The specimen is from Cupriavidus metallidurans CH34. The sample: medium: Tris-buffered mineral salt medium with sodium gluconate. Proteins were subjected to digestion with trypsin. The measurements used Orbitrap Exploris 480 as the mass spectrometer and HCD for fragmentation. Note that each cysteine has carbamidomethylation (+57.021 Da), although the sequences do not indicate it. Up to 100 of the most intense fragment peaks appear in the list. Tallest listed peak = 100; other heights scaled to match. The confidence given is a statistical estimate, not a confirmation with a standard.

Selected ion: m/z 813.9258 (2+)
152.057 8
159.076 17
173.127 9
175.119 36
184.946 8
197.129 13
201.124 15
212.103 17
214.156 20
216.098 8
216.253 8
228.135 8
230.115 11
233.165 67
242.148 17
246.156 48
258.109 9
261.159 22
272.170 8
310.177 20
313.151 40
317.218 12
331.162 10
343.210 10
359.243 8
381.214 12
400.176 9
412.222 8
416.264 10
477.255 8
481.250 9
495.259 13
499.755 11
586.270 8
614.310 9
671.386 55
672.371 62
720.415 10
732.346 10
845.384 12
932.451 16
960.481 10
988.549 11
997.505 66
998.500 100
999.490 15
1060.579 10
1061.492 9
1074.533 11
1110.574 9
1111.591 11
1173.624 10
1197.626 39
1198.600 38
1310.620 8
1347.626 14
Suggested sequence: TGATVSLPNDPTNLAR
Estimated confidence: 99%
Modifications: none | Formula: C68H115N21O25 | Monoisotopic mass: 1625.8373 Da | Bond coverage: 10 of 15 | Neutral mass: 1625.837 Da
Annotation: y1 at 175.119, y2 at 246.156, y3 at 359.243, y6 at 671.386, y9 at 997.505, y10 at 1110.574, y11 at 1197.626, b2 at 159.076, b3 at 230.115, b4 at 331.162, b3-H2O at 212.103, b4-H2O at 313.151, b5-H2O at 412.222